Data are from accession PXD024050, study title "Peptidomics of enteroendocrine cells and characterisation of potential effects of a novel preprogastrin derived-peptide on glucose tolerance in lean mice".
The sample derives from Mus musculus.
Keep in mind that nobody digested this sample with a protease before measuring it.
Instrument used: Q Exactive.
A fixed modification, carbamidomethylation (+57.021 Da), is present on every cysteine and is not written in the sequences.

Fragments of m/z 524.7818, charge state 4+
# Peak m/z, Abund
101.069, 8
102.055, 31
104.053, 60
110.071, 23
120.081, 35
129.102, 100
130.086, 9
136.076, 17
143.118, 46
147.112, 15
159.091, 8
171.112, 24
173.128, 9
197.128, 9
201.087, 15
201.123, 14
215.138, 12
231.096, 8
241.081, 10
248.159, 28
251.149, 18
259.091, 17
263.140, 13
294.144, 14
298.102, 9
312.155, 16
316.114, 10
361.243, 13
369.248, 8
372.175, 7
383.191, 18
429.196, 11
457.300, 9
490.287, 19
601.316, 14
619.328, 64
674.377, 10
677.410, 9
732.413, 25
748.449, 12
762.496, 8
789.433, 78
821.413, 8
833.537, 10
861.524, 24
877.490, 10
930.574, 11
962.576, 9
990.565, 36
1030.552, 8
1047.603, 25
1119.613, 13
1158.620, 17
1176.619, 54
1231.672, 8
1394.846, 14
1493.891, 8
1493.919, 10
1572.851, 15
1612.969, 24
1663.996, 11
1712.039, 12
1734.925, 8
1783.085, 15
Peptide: IHKVAGALAEEGMGLEEITK 99%
Modified residues: none; Formula: C91H154N24O30S; Matched intensity: 64%; Bonds covered: 12 of 19; From protein: Triokinase/FMN cyclase (Tkfc, Q8VC30); Protein's organism: Mus musculus; Measured neutral mass: 2095.098 Da; Order taken from the database: I1-H2, K3-A7, L8-A9, G12-M13
Peak assignments: 147.11: y1, 248.16: y2, 361.24: y3, 490.29: y4, 619.33: y5, 732.41: y6, 789.43: y7, 251.15: b2, 677.41: b7, 861.52: b9, 990.57: b10, 1119.61: b11, 129.10: y1-H2O, 130.09: y1-NH3, 601.32: y5-H2O, 1158.62: b12-H2O, 833.54: a9, 962.58: a10, 143.12: int. VA-CO, 171.11: int. VA, 197.13: int. IT-H2O, 201.09: int. AE, 215.14: int. IT, 231.10: int. EE-CO, 241.08: int. EE-H2O, 259.09: int. EE, 298.10: int. EEG-H2O, 316.11: int. EEG, 372.18: int. LEE, 429.20: int. GLEE, 102.06: immonium E, 104.05: immonium M, 110.07: immonium H